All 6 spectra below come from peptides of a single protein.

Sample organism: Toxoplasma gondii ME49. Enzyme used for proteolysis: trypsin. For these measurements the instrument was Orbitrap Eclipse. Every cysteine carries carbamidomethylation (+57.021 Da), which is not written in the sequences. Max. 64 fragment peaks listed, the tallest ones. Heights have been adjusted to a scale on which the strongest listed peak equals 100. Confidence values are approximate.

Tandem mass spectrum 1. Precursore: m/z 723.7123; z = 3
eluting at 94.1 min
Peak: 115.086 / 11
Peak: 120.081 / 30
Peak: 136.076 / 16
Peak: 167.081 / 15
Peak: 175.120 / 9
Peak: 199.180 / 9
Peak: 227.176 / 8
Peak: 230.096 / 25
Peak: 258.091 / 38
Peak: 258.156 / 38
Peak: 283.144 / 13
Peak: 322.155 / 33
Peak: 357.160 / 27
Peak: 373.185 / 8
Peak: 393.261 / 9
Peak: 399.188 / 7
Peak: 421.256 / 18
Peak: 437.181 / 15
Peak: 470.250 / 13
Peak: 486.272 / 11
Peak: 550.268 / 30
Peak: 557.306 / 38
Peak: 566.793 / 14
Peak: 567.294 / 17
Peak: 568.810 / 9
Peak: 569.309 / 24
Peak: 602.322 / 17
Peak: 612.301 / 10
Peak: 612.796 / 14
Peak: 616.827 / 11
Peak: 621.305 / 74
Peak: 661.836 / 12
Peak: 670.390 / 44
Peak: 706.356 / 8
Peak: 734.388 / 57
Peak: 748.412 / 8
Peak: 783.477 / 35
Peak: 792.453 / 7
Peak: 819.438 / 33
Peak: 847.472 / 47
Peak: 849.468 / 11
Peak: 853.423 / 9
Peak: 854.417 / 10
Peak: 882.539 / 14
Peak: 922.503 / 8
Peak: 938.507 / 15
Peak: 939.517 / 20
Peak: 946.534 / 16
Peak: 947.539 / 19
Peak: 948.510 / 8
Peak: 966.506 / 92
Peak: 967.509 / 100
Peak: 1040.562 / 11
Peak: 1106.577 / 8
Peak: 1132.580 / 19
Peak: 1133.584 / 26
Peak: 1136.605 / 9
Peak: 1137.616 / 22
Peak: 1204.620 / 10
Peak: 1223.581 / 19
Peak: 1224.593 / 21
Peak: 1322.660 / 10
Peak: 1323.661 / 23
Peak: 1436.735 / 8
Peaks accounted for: 120.081 = immonium F, 175.120 = y1, 199.180 = a2, 227.176 = b2, 230.096 = internal PC-CO, 258.091 = internal PC, 258.156 = y2-CH4SO, 322.155 = y2, 357.160 = internal PCV, 373.185 = y3-CH4SO, 393.261 = a4, 399.188 = internal PTEA, 421.256 = b4, 437.181 = y3, 486.272 = y4-CH4SO, 550.268 = y4, 557.306 = y5-CH4SO, 602.322 = y10^2, 612.301 = b11^2, 621.305 = y5, 661.836 = b12^2, 670.390 = y6-CH4SO, 734.388 = y6, 783.477 = y7-CH4SO, 819.438 = b8, 847.472 = y7, 882.539 = y8-CH4SO, 938.507 = a9, 946.534 = y8, 966.506 = b9, 967.509 = b9+i, 1106.577 = y9, 1223.581 = b11, 1224.593 = b11+i, 1322.660 = b12
Sequence: LLGHPTEAFPCVLIALDM[Oxidation]R
Probability correct: 99%

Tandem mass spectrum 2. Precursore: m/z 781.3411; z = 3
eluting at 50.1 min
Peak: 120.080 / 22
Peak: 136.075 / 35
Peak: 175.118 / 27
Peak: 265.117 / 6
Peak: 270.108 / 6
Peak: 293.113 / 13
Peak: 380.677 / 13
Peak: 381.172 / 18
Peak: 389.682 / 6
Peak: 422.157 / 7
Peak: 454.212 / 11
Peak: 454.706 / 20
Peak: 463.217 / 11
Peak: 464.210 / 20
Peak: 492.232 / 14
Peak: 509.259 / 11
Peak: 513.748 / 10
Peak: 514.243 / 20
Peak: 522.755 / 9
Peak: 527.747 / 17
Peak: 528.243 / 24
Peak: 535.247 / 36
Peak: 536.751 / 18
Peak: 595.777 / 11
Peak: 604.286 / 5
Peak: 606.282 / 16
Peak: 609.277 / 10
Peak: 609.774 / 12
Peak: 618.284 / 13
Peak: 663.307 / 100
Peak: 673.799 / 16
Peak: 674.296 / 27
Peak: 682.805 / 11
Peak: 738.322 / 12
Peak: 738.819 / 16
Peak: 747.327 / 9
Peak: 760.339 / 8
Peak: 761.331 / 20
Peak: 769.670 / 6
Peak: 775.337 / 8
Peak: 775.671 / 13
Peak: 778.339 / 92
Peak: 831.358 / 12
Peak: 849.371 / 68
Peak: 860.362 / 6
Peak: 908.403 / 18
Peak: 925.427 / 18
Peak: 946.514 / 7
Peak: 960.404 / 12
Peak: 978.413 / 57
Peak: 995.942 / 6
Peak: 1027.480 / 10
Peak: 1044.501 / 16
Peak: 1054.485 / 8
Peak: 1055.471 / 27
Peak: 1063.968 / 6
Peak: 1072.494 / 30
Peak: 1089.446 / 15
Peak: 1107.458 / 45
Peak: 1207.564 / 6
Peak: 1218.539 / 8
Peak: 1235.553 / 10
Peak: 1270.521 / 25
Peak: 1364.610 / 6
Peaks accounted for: 120.080 = immonium F, 136.075 = immonium Y, 175.118 = y1, 265.117 = internal YE-CO, 270.108 = internal PGD, 293.113 = internal YE, 380.677 = b7-H2O^2, 381.172 = b7-NH3^2, 389.682 = b7^2, 422.157 = internal YEE, 454.212 = b8-H2O^2, 454.706 = b8-NH3^2, 463.217 = b8^2, 464.210 = y4, 492.232 = b4-NH3, 509.259 = b4, 527.747 = b9-H2O^2, 528.243 = b9-NH3^2, 535.247 = y5, 536.751 = b9^2, 606.282 = y6, 609.277 = b10-H2O^2, 609.774 = b10-NH3^2, 618.284 = b10^2, 663.307 = y7, 673.799 = b11-H2O^2, 674.296 = b11-NH3^2, 682.805 = b11^2, 738.322 = b12-H2O^2, 738.819 = b12-NH3^2, 747.327 = b12^2, 761.331 = b7-NH3, 775.337 = p-H2O^3, 775.671 = p-NH3^3, 778.339 = y8, 831.358 = y9-H2O, 849.371 = y9, 860.362 = b15-NH3^2, 908.403 = b8-NH3, 925.427 = b8, 960.404 = y10-H2O, 978.413 = y10, 1044.501 = a9, 1054.485 = b9-H2O, 1055.471 = b9-NH3, 1063.968 = y19^2, 1072.494 = b9, 1089.446 = y11-H2O, 1107.458 = y11, 1207.564 = a10, 1218.539 = b10-NH3, 1235.553 = b10, 1270.521 = y12, 1364.610 = b11
Sequence: QSHRPGDFFYEEADGAASSDR
Probability correct: 99%

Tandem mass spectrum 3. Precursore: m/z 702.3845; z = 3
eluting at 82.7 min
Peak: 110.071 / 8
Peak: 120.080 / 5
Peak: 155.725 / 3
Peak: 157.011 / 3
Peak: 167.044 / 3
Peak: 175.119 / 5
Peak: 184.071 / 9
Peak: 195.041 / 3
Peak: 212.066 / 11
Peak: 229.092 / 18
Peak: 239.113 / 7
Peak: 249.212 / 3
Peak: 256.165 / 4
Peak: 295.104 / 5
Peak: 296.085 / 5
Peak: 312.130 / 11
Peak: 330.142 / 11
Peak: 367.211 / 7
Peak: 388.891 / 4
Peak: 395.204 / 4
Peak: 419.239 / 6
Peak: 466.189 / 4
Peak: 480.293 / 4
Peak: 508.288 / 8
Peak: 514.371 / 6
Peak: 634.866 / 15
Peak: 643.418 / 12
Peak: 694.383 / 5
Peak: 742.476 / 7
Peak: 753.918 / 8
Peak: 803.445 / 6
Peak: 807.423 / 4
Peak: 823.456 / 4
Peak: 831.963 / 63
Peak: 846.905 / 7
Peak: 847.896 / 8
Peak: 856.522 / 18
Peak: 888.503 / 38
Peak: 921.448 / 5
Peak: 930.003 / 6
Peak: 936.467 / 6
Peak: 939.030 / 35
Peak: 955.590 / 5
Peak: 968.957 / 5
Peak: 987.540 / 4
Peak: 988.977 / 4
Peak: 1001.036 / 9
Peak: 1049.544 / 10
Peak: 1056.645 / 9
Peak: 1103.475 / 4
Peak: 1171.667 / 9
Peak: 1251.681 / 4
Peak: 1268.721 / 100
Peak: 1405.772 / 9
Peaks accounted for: 110.071 = immonium H, 175.119 = y1, 212.066 = b2-NH3, 229.092 = b2, 239.113 = internal TH, 312.130 = b3-H2O, 330.142 = b3, 395.204 = internal GVTH, 514.371 = y4, 634.866 = y11^2, 643.418 = y5, 694.383 = y12-H2O^2, 742.476 = y6, 753.918 = y13^2, 803.445 = y14^2, 823.456 = y15-NH3^2, 831.963 = y15^2, 856.522 = y7, 888.503 = y16^2, 939.030 = y17^2, 955.590 = y8, 987.540 = y18-NH3^2, 1056.645 = y9, 1171.667 = y10, 1251.681 = y11-NH3, 1268.721 = y11, 1405.772 = y12
Sequence: NNTLGVTHPDTVNVELLLR
Probability correct: 99%

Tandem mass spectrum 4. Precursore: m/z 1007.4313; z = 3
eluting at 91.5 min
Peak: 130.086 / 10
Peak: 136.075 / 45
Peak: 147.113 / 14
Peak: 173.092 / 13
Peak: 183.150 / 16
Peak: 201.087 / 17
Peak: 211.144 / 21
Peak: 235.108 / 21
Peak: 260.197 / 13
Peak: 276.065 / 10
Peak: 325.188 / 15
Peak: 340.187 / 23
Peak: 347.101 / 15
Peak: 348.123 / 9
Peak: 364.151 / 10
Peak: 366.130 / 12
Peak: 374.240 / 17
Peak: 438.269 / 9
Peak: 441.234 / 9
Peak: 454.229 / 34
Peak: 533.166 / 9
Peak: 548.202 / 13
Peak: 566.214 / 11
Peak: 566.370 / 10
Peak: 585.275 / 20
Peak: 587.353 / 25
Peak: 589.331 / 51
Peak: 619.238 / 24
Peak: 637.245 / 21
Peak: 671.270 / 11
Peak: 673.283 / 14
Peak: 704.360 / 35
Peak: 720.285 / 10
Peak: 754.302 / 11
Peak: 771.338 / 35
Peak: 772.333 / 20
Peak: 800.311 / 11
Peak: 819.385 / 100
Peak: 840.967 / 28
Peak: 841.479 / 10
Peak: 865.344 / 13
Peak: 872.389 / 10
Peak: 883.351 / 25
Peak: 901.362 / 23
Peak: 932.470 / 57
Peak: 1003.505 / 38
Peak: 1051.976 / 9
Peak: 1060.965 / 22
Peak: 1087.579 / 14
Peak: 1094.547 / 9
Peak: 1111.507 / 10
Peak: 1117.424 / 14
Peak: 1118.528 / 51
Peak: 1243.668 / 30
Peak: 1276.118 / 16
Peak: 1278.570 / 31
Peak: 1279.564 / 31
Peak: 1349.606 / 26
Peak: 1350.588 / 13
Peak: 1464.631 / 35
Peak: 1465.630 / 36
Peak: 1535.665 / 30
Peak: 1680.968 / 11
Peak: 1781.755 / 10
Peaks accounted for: 130.086 = y1-NH3, 136.075 = immonium Y, 147.113 = y1, 173.092 = a2, 183.150 = internal PL-CO, 201.087 = b2, 211.144 = internal PL, 235.108 = internal AY, 260.197 = y2, 276.065 = internal CD, 340.187 = internal PLE, 347.101 = internal DAC, 364.151 = b3, 366.130 = internal YSD, 374.240 = y3, 441.234 = internal TPLE, 454.229 = internal PLEN, 548.202 = b5-H2O, 566.214 = b5, 585.275 = internal PLENM, 589.331 = y5, 619.238 = b6-H2O, 637.245 = b6, 704.360 = y6, 800.311 = b7, 819.385 = y7, 883.351 = b8-H2O, 901.362 = b8, 932.470 = y8, 1003.505 = y9, 1111.507 = b10, 1118.528 = y10, 1278.570 = y11, 1279.564 = y11+i, 1349.606 = y12, 1464.631 = y13, 1465.630 = y13+i, 1535.665 = y14
Sequence: EAYSDAYTPLENMADACDAIDDSQNLK
Probability correct: 99%

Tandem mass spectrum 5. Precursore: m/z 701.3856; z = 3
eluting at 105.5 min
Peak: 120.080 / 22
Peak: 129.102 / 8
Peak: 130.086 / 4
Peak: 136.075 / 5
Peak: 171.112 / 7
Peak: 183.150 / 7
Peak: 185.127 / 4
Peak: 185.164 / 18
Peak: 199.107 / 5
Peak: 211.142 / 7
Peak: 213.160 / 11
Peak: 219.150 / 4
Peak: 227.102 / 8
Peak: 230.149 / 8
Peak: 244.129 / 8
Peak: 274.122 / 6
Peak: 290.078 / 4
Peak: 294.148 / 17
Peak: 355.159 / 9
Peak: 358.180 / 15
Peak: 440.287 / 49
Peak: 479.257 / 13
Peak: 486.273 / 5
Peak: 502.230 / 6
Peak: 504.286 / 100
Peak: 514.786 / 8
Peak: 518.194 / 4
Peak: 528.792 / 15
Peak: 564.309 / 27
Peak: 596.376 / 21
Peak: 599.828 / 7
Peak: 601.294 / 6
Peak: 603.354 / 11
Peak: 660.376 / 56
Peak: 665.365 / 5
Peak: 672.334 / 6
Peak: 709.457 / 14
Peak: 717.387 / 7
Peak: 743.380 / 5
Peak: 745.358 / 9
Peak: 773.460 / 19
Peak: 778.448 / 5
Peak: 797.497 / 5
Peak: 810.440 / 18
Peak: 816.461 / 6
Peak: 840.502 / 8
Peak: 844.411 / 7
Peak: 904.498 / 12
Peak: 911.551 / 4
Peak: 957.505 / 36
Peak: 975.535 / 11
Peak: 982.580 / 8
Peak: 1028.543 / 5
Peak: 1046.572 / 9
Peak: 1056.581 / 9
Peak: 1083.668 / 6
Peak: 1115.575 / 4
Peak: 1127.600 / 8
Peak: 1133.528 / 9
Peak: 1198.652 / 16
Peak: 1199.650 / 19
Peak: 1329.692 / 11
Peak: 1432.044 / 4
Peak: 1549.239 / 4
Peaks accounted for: 120.080 = immonium F, 129.102 = y1-H2O, 130.086 = y1-NH3, 171.112 = internal VA, 183.150 = internal PL-CO, 185.164 = a2, 199.107 = internal PE-CO, 211.142 = internal PL, 213.160 = b2, 227.102 = internal PE, 230.149 = y2-CH4SO, 244.129 = y4-NH3^2, 274.122 = internal AAM, 294.148 = y2, 355.159 = internal PEQ, 358.180 = internal PLM[Oxidation], 440.287 = y4-CH4SO, 479.257 = b8^2, 486.273 = y4-H2O, 502.230 = internal PEQF, 504.286 = y4, 528.792 = b9^2, 564.309 = b10^2, 596.376 = y6-CH4SO, 599.828 = b11^2, 603.354 = y5, 660.376 = y6, 672.334 = internal PEQFVA, 709.457 = y7-CH4SO, 773.460 = y7, 810.440 = b7, 840.502 = y8-CH4SO, 904.498 = y8, 957.505 = b8, 975.535 = y9, 982.580 = y10-CH4SO, 1046.572 = y10, 1056.581 = b9, 1127.600 = b10, 1198.652 = b11, 1199.650 = b11+i, 1329.692 = b12
Sequence: LVDKPEQFVAAMLGVPLM[Oxidation]K
Probability correct: 99%

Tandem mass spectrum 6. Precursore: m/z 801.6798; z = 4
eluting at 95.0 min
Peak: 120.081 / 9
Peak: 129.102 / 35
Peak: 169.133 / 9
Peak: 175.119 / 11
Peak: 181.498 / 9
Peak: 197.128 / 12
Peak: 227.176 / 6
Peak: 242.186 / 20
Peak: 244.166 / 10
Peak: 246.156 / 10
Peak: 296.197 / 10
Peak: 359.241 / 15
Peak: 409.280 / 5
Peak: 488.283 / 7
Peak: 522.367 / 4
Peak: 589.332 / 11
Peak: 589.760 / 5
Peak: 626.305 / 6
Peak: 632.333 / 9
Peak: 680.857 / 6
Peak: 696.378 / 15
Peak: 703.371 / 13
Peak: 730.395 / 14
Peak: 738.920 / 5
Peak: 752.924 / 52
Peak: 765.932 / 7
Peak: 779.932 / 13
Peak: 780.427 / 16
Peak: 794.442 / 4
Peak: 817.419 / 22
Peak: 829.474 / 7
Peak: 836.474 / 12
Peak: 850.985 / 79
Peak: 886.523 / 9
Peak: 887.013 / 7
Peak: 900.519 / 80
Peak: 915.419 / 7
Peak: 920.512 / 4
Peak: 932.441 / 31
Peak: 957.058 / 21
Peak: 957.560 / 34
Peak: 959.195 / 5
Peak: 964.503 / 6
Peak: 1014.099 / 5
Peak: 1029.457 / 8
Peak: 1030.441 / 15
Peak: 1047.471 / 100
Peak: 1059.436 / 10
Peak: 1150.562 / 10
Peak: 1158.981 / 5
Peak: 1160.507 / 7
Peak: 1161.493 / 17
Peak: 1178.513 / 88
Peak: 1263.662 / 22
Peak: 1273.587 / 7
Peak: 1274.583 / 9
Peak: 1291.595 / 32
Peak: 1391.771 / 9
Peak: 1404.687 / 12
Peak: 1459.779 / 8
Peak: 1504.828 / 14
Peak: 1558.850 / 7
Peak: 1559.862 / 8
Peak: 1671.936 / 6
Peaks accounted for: 169.133 = internal PV-CO, 175.119 = y1, 197.128 = internal PV, 227.176 = internal IL, 242.186 = b2, 246.156 = y2, 296.197 = internal PVV, 359.241 = y3, 409.280 = internal LPVV, 488.283 = y4, 522.367 = internal PVVIL, 589.332 = y5, 589.760 = y10^2, 696.378 = b13^2, 703.371 = y6, 752.924 = b14^2, 817.419 = y7, 850.985 = b16^2, 900.519 = b17^2, 915.419 = y8-NH3, 932.441 = y8, 957.058 = b18^2, 957.560 = b18^2+i, 1029.457 = y9-H2O, 1030.441 = y9-NH3, 1047.471 = y9, 1160.507 = y10-H2O, 1161.493 = y10-NH3, 1178.513 = y10, 1273.587 = y11-H2O, 1274.583 = y11-H2O+i, 1291.595 = y11, 1404.687 = y12, 1504.828 = b14
Sequence: LKPGVEKDPQLGELPVVILMDDNNTELAR
Probability correct: 98%

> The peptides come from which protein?
Formin FRM1 (FRM1, S8F5G6).